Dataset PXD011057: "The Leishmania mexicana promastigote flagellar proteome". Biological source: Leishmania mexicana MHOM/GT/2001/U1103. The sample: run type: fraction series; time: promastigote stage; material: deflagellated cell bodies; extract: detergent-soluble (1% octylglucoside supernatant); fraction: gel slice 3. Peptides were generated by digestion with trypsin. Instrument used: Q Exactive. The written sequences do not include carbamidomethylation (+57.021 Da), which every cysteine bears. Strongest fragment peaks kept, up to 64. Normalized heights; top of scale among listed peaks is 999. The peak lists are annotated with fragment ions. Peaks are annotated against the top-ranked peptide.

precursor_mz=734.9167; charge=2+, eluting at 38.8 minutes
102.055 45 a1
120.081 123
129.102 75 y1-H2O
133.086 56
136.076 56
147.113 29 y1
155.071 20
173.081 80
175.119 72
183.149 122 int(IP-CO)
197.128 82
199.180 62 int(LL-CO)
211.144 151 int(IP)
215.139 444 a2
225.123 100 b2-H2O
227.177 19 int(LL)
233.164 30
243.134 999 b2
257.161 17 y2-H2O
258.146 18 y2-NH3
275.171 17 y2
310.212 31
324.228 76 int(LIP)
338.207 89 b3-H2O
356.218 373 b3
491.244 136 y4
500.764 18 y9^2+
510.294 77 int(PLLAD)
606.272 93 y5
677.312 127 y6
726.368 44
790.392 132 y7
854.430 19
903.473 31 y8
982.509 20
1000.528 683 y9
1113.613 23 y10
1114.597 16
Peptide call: ELLIPLLADSEQK (99%)
Chemical formula: C66H113N15O22 | Mass error: +0.3 ppm | Source protein: Proteasome regulatory non-ATPase subunit,putative (LMXM_08_29_0120, E9AM67) | Position in protein: 483-495 | Residues whose order the peaks leave open: E1-L2, S10-E11